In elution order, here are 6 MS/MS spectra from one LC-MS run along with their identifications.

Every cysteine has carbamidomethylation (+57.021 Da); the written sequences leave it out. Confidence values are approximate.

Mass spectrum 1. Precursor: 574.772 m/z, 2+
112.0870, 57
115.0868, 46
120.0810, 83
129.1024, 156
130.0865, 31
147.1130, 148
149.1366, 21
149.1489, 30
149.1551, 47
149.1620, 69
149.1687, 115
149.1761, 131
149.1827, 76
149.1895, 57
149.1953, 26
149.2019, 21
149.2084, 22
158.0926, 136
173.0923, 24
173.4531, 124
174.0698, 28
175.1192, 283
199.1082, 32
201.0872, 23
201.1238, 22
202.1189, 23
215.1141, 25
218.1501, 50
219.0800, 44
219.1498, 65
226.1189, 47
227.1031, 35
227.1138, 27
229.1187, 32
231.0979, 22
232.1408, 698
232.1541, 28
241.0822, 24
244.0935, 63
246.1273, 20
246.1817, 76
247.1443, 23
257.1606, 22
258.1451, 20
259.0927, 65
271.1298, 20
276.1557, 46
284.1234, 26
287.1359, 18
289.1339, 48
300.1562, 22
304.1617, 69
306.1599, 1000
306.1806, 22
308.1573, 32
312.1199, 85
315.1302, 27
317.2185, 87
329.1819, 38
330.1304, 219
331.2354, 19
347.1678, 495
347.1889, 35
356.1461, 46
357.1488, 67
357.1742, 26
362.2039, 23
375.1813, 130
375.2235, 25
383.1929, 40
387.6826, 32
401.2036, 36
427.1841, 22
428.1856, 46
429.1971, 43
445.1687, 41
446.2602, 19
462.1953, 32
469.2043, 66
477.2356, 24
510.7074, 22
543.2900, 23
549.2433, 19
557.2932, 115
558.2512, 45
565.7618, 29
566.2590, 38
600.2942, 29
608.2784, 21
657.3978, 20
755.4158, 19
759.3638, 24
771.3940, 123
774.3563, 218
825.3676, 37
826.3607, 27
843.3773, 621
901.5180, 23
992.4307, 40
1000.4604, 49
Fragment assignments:
ion	m/z
y(1) +R	175.12
y(2) +M	306.16
y(4) +QD	549.24
y(6) +PQ	774.36
y(6)^2	387.68
b(2) +MS	219.08
b(3) +R	375.18
b(5) +PQ	600.29
b(7) +QD	843.38
y(1)-17	158.09
y(2)-17	289.13
y(8)-17	1000.46
b(3)-18	357.17
b(7)-18	825.37
a(3)	347.19
precursor-18^2	565.76
precursor-17^2	566.26
internal-PQQD	469.20
immonium R-17	112.09
Call: MSRPQQDMR (prob. 0.95)
Bond coverage: 5 of 8
Order not shown by the fragments: M1-S2, P4-Q5, Q6-D7

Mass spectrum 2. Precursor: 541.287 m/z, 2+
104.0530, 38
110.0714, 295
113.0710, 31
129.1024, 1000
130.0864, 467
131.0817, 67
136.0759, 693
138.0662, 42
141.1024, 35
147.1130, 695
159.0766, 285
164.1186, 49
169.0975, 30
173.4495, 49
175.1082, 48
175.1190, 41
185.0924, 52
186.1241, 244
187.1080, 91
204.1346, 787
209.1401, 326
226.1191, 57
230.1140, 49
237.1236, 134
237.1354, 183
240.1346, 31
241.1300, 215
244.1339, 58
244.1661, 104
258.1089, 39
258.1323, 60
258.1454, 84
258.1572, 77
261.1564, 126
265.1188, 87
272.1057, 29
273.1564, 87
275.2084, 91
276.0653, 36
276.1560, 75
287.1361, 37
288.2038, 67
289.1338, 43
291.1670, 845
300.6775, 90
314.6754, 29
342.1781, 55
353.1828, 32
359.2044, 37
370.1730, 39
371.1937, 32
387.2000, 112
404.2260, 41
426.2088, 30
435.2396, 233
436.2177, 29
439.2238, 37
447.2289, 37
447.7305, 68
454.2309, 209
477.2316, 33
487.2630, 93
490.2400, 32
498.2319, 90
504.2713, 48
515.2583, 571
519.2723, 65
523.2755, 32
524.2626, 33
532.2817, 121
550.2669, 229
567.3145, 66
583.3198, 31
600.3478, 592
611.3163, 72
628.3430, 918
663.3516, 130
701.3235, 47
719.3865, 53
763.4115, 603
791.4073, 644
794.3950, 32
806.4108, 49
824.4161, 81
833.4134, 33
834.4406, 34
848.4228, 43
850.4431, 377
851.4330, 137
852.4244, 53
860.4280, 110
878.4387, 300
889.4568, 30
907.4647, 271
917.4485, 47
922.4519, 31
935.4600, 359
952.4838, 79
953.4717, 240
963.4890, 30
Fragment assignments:
ion	m/z
y(1) +K	147.11
y(2) +G	204.13
y(3) +S	291.17
y(4) +Y	454.23
y(5) +L	567.31
y(7) +EQ	824.42
b(2) +TR	258.16
b(3) +E	387.20
b(4) +Q	515.26
b(4)^2	258.13
b(5) +L	628.34
b(5)^2	314.68
b(6) +Y	791.41
b(7) +S	878.44
b(8) +G	935.46
y(1)-18	129.10
y(1)-17	130.09
y(2)-18	186.12
y(2)-17	187.11
y(3)-18	273.16
y(4)-18	436.22
y(7)-18	806.41
y(8)-17	963.49
b(2)-17	241.13
b(3)-17	370.17
b(4)-17	498.23
b(5)-17	611.32
b(7)-18	860.43
b(8)-18	917.45
a(3)	359.20
a(4)	487.26
a(5)	600.35
a(6)	763.41
a(7)	850.44
a(8)	907.46
precursor-18^2	532.28
internal-EQ	258.11
internal-EQL-18	353.18
internal-EQL	371.19
immonium Y	136.08
Call: TREQLYSGK (prob. 0.99)
Bond coverage: 7 of 8
Order not shown by the fragments: T1-R2
Probably mixed in: TGAGMLDCKK [z=2] - b(2) 159.08, b(3) 230.11, y(2) 275.21, b(4) 287.14, y(3) 435.24, y(4) 550.27, y(5) 663.35, y(6) 794.40, y(8) 922.45

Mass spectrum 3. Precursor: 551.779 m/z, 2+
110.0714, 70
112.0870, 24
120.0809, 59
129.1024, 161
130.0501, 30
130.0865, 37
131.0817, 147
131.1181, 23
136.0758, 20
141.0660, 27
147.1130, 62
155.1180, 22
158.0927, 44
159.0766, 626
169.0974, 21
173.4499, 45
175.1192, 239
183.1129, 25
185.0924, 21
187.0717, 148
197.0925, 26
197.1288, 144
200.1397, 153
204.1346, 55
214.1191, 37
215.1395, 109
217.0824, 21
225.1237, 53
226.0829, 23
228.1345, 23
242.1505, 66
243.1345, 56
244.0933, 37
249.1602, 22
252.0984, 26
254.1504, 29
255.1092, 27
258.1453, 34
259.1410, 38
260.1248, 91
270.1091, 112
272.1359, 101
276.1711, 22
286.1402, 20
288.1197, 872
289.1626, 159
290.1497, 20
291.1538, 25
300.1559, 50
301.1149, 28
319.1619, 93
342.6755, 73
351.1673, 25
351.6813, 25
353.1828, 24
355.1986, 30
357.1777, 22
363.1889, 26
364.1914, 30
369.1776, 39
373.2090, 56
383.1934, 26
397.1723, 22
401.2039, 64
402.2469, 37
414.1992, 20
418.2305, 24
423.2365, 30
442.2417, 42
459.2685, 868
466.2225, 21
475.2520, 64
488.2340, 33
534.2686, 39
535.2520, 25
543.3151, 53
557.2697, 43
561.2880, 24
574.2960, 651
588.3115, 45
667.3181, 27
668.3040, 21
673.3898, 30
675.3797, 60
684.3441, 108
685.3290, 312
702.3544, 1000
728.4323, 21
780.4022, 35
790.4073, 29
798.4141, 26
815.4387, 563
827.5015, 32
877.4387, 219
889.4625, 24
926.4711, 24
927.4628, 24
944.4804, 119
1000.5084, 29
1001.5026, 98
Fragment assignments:
ion	m/z
y(1) +R	175.12
y(2) +N	289.16
y(3) +I	402.25
y(4) +G	459.27
y(5) +D	574.30
y(6) +Q	702.35
y(6)^2	351.68
y(7) +I	815.44
y(8) +E	944.48
y(9) +G	1001.50
b(2) +TG	159.08
b(3) +E	288.12
b(4) +I	401.20
y(1)-17	158.09
y(2)-17	272.14
y(4)-17	442.24
y(5)-17	557.27
y(6)-18	684.34
y(6)-17	685.33
y(6)-18^2	342.68
y(7)-17	798.41
y(8)-18	926.47
y(8)-17	927.46
b(2)-18	141.07
b(3)-18	270.11
b(4)-18	383.19
a(2)	131.08
a(3)	260.12
a(4)	373.21
internal-GE	187.07
internal-IN-28	200.14
internal-EI-28	215.14
internal-EI-18	225.12
internal-IN	228.13
internal-IQ	242.15
internal-EI	243.13
internal-QD	244.09
internal-DGI	286.14
internal-GEI	300.16
internal-QDG	301.11
internal-IQD	357.18
internal-IQDG	414.20
immonium R-17	112.09
Call: TGEIQDGINR (prob. 0.99)
Bond coverage: 9 of 9
Order not shown by the fragments: none

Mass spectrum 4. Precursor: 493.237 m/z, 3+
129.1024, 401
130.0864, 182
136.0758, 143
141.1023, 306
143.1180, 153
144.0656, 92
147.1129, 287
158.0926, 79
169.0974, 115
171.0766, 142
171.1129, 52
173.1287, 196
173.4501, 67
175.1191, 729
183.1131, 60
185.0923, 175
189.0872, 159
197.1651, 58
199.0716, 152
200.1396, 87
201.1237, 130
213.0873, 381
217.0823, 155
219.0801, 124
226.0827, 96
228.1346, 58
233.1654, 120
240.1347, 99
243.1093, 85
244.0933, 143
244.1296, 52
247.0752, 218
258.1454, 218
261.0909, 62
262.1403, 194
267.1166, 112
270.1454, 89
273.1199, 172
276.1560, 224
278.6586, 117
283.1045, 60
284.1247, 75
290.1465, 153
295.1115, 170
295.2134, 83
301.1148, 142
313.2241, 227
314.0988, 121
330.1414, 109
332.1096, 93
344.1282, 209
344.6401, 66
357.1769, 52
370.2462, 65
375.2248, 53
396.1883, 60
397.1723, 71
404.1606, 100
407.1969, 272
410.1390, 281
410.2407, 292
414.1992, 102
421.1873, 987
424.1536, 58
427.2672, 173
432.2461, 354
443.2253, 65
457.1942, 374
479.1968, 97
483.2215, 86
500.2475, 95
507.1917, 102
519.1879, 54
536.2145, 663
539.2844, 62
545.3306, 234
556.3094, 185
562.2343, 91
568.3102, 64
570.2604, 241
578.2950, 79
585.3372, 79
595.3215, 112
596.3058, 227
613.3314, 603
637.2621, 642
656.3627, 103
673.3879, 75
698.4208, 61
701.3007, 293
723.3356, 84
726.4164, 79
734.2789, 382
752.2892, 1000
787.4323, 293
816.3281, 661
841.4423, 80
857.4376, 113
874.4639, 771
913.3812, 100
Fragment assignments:
ion	m/z
y(1) +R	175.12
y(2) +D	290.15
y(3) +M	421.19
y(4) +D	536.21
y(5) +T	637.26
y(6) +D	752.29
b(2) +KA	200.14
b(3) +I	313.22
b(4) +N	427.27
b(5) +E	556.31
b(5)^2	278.66
b(6) +G	613.33
b(7) +I	726.42
b(8) +D	841.44
y(1)-17	158.09
y(2)-17	273.12
y(3)-17	404.16
y(4)-17	519.19
y(6)-18	734.28
b(2)-17	183.11
b(3)-18	295.21
b(4)-17	410.24
b(5)-17	539.28
b(5)-17^2	270.15
b(6)-18	595.32
b(6)-17	596.31
a(6)	585.34
a(7)	698.42
internal-NEG-18	283.10
internal-NEG	301.11
internal-DTD-18	314.10
internal-DTD	332.11
internal-INE	357.18
internal-INEG	414.20
Call: KAINEGIDTDMDR (prob. 0.99)
Bond coverage: 11 of 12
Order not shown by the fragments: K1-A2
Probably mixed in: APDMYMEK [z=2] - y(1) 147.11, b(2) 169.10, y(2) 276.16, b(3) 284.12, y(3) 407.20, y(4) 570.26, y(5) 701.30, y(6) 816.33, y(7) 913.38

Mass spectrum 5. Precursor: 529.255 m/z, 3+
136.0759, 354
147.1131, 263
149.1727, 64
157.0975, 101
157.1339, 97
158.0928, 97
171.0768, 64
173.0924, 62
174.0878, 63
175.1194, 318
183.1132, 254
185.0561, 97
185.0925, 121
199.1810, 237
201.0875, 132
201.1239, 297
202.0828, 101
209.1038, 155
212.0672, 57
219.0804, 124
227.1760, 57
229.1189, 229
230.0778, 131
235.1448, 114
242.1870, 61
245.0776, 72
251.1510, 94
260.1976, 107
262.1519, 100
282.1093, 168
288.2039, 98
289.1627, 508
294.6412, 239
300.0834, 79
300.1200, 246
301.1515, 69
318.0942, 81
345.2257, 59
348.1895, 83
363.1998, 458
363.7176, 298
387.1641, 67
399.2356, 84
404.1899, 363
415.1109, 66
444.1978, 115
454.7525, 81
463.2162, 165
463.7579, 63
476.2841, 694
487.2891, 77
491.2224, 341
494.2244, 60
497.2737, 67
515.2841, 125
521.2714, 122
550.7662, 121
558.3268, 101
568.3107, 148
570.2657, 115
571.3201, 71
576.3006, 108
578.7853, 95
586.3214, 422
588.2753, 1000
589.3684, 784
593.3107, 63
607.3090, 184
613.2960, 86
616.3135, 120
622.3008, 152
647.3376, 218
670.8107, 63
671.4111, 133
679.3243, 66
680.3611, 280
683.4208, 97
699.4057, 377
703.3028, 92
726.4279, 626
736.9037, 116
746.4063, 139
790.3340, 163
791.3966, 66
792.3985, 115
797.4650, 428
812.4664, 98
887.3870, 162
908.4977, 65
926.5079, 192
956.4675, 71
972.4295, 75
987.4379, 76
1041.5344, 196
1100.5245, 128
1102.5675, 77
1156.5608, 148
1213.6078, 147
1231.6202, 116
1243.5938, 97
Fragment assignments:
ion	m/z
y(1) +R	175.12
y(2) +S	262.15
y(3) +T	363.20
y(4) +I	476.28
y(5) +L	589.37
y(6) +H	726.43
y(6)^2	363.72
y(7) +A	797.47
y(7)^2	399.24
y(8) +E	926.51
y(8)^2	463.76
y(9) +D	1041.53
y(9)^2	521.27
y(10) +D	1156.56
y(10)^2	578.79
y(11) +S	1243.59
y(11)^2	622.30
y(12)^2 +N	679.32
b(2) +LD	229.12
y(1)-17	158.09
y(8)-18	908.50
y(8)-18^2	454.75
y(10)-17^2	570.27
y(11)-18^2	613.30
y(12)-17^2	670.81
a(2)	201.12
internal-SDD-18	300.08
internal-SDD	318.09
Call: LDNSDDEAHLITSR (prob. 0.99)
Bond coverage: 12 of 13
Order not shown by the fragments: L1-D2

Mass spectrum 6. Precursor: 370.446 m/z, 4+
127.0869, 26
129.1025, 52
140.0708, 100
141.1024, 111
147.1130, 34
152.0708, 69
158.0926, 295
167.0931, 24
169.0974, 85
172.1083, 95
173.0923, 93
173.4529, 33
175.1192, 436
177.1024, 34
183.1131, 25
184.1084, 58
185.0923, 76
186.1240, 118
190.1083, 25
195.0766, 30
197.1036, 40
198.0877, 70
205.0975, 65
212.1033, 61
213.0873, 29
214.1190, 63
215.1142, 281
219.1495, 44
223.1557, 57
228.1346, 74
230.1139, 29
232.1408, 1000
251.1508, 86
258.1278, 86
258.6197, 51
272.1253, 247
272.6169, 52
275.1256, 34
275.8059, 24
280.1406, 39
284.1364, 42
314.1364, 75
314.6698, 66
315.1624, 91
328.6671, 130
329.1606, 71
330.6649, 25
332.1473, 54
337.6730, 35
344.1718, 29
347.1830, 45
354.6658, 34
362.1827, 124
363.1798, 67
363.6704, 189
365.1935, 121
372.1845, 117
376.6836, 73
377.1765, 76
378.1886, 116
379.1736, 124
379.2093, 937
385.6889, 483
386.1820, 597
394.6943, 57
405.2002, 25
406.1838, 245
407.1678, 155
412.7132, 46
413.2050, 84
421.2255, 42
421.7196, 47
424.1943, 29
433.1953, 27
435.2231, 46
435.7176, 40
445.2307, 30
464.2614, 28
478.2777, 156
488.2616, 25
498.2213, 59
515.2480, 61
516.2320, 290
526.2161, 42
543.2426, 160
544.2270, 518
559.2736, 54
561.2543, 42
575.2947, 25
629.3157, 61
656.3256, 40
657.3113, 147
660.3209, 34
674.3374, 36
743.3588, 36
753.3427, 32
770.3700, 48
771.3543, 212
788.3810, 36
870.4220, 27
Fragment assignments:
ion	m/z
y(1) +R	175.12
y(2) +G	232.14
y(3) +F	379.21
y(3)^2	190.11
y(4) +V	478.28
b(2) +QT	230.11
b(4) +GH	424.19
b(5) +H	561.25
b(6) +L	674.34
b(6)^2	337.67
b(7) +N	788.38
b(7)^2	394.69
y(1)-17	158.09
y(2)-17	215.11
y(3)-17	362.18
y(5)-17	575.29
b(2)-18	212.10
b(2)-17	213.09
b(4)-18	406.18
b(4)-17	407.17
b(5)-18	543.24
b(5)-17	544.23
b(5)-18^2	272.13
b(5)-17^2	272.62
b(6)-18	656.33
b(6)-17	657.31
b(6)-18^2	328.67
b(6)-17^2	329.16
b(7)-18	770.37
b(7)-17	771.35
b(7)-18^2	385.69
b(7)-17^2	386.18
b(8)-17	870.42
b(8)-18^2	435.22
b(8)-17^2	435.72
internal-FG-28	177.10
internal-NV-28	186.12
internal-FG	205.10
internal-NV	214.12
internal-HL-28	223.16
internal-LN	228.13
internal-HL	251.15
internal-HH	275.13
internal-GHH	332.15
internal-HLN	365.19
internal-TGHH	433.20
internal-GHHL	445.23
internal-HLNV	464.26
Call: QTGHHLNVNVFGR (prob. 0.99)
Bond coverage: 9 of 12
Order not shown by the fragments: Q1-T2, G3-H4, V8-N9

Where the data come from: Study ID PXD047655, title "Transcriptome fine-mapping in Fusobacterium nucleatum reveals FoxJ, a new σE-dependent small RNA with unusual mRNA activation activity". The specimen is from Fusobacterium nucleatum subsp. nucleatum ATCC 23726. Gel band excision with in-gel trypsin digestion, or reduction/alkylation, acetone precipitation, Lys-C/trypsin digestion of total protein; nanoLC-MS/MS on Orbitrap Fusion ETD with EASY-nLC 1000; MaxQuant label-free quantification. Recorded for this sample: strain: ATCC 23726; material: cells; genome: NZ_CP028109.1. Proteolysis: trypsin. Acquired on Orbitrap Fusion with HCD.